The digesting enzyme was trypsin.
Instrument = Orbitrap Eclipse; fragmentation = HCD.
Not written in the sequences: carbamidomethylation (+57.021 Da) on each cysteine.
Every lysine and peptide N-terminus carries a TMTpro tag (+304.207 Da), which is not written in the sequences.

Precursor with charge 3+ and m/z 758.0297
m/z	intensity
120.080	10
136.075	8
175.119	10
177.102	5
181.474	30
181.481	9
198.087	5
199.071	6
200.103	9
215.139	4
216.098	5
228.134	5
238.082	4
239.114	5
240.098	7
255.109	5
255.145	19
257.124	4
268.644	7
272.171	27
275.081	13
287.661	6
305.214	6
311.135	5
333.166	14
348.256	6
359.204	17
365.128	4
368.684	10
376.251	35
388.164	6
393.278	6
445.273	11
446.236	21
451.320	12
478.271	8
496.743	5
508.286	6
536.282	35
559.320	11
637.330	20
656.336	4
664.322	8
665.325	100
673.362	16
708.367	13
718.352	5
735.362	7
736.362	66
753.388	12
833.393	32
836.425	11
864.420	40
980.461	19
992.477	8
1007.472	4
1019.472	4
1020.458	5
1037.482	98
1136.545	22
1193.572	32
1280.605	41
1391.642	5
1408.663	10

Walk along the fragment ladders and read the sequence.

From precursor m/z 758.0297 and charge 3+, the neutral mass comes to 2271.067 Da.

In the y series, reading runs from the C-terminus and begins at water plus a proton (19.018):
y1 175.119: +156.101 = R
y2 272.171: +97.052 = P
y3 359.204: +87.033 = S
y4 446.236: +87.032 = S
y5 559.320: +113.084 = L/I
y6 673.362: +114.042 = N
y7 833.393: +160.031 = C(+57.02)
y8 980.461: +147.068 = F
y9 1037.482: +57.021 = G
y(n) 1193.572: +156.090 = a gap that may be R, or G + V (this step gives no order)
y(n) 1280.605: +87.033 = S
y(n) 1408.663: +128.058 = Q
Gap from the last y ion to MH+: 863.41 = an unread stretch

With a proton (1.007) as the starting point, the b ladder from the N-terminus reads:
b1 376.251: +375.244 = A with the terminal +304.21
b2 536.282: +160.031 = C(+57.02)
b3 665.325: +129.043 = E
b4 736.362: +71.037 = A
b5 864.420: +128.058 = Q
b6 992.477: +128.057 = Q

These steps get as far as ACEAQQS{156.090}GFCNLSSPR, leaving the gaps open. Leu and Ile weigh the same, so both are written L.

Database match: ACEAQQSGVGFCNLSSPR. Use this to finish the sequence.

The gap of 156.090 is GV, calculated 156.090.
The peptide's calculated mass is 2271.070 Da.

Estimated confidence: high, 99%
Identified fragments: y1 at 175.119; y2 at 272.171; y3 at 359.204; y4 at 446.236; y5 at 559.320; y6 at 673.362; y7 at 833.393; y8 at 980.461; y9 at 1037.482; y11 at 1193.572; y12 at 1280.605; y13 at 1408.663; b1 at 376.251; b2 at 536.282; b3 at 665.325; b4 at 736.362; b5 at 864.420; b6 at 992.477; y2-NH3 at 255.145; y6-NH3 at 656.336; y9-H2O at 1019.472; y9-NH3 at 1020.458; y13-NH3 at 1391.642; b4-H2O at 718.352; a1 at 348.256; a2 at 508.286; a3 at 637.330; a4 at 708.367; a5 at 836.425; precursor^2+ at 1136.545; internal QS-H2O at 198.087; internal AQ at 200.103; internal QS at 216.098; internal NL at 228.134; internal QQ at 257.124; internal CN at 275.081; internal GFC at 365.128; internal CNL at 388.164; imm F at 120.080; cleaved tag at 305.214